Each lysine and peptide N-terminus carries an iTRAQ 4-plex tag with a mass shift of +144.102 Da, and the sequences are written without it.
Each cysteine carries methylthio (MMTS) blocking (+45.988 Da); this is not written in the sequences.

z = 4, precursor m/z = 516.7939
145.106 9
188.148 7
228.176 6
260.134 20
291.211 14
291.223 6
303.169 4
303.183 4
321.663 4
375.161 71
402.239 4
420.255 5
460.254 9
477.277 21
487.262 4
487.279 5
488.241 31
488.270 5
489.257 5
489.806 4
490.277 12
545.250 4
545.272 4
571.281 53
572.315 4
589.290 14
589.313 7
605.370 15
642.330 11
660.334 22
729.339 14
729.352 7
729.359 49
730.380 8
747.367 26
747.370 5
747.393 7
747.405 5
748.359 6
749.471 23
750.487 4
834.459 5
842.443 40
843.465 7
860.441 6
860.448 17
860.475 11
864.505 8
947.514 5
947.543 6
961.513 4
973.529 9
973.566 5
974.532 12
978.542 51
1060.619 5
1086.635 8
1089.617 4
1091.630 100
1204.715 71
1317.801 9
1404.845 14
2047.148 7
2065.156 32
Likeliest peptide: DDLTASLILNDKGEK 0.99
Modifications: only the fixed ones | Calculated mass: 2063.1476 Da | Error: -0.5 ppm | Explained intensity: 68% | Precursor neutral mass: 2063.146 Da | Stretches of unproven order: none
Annotation:
  260.13 b_1
  291.21 y_1
  375.16 b_2
  402.24 y_8(3+)
  420.26 y_2
  460.25 a_3
  477.28 y_3
  488.24 b_3
  571.28 b_4-18
  589.29 b_4
  642.33 b_5-18
  660.33 b_5
  729.35 b_6-18
  747.37 b_6
  749.47 y_4
  842.44 b_7-18
  860.45 b_7
  864.51 y_5
  961.51 y_6-17
  973.53 b_8
  978.54 y_6
  1086.64 b_9
  1091.63 y_7
  1204.72 y_8
  1317.80 y_9
  1404.85 y_10

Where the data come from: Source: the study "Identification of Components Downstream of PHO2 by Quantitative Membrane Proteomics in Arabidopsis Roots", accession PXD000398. organism=Arabidopsis thaliana. The sample: material: root; fraction: SCX fraction 48. Cleaved with trypsin. Tandem mass spectra were obtained on TripleTOF 5600.